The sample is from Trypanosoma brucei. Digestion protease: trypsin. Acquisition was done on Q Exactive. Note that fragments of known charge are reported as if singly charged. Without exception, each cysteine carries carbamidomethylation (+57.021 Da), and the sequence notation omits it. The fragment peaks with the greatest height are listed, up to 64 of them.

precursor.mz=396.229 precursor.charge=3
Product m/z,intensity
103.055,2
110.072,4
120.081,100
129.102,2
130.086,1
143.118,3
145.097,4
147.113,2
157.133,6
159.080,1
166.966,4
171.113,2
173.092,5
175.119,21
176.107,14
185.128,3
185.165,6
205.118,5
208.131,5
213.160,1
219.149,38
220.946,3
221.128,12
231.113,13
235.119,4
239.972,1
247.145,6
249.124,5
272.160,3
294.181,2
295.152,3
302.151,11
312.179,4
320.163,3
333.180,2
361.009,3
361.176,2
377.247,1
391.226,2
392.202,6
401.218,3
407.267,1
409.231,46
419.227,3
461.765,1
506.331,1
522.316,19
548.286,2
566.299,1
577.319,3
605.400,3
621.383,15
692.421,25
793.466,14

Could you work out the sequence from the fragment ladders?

Converting the precursor at m/z 396.229 (3+) to neutral mass gives 1185.665 Da.

Series: y; read from: C-terminus; start: water plus a proton (19.018):
y1 175.119: +156.101 = R
y2 312.179: +137.060 = H
y3 409.231: +97.052 = P
y4 522.316: +113.085 = L/I
y5 621.383: +99.067 = V
y6 692.421: +71.038 = A
y7 793.466: +101.045 = T
The last y ion falls 393.21 short of MH+, which corresponds to an unassigned stretch

The b series is read from the N-terminus and starts from a proton (1.007):
b2 247.145: +246.138 = a gap that fits F + V (order open)
b 566.299: +319.154 = a gap that fits R + Y (order open)

Across the two ladders, b 247.145 to the complement of y 793.466: 147.07 = F

Reading, N- to C-terminus: {246.138}FTAVLPHR (unresolved stretches are given as masses). Mass does not tell L from I, so L stands for either.

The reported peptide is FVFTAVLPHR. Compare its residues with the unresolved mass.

FV weighs 246.137, for the gap of 246.138.
Its calculated mass is 1185.666 Da, and the precursor gives 1185.665.

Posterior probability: 99%
Matched peaks:
imm(H)	110.072
imm(F)	120.081
internal-AV-28	143.118
internal-TA-28	145.097
internal-AV	171.113
internal-TA	173.092
y_1	175.119
internal-VL-28	185.165
y_3^2	205.118
internal-VL	213.160
a_2	219.149
internal-FT-28	221.128
internal-FT-18	231.113
internal-PH	235.119
b_2	247.145
internal-FT	249.124
internal-TAV	272.160
y_2-17	295.152
internal-FTA-18	302.151
y_2	312.179
internal-FTA	320.163
y_3-17	392.202
y_3	409.231
internal-VFTA	419.227
y_8-18^2	461.765
y_4	522.316
b_5-18	548.286
b_5	566.299
y_5	621.383
y_6	692.421
y_7	793.466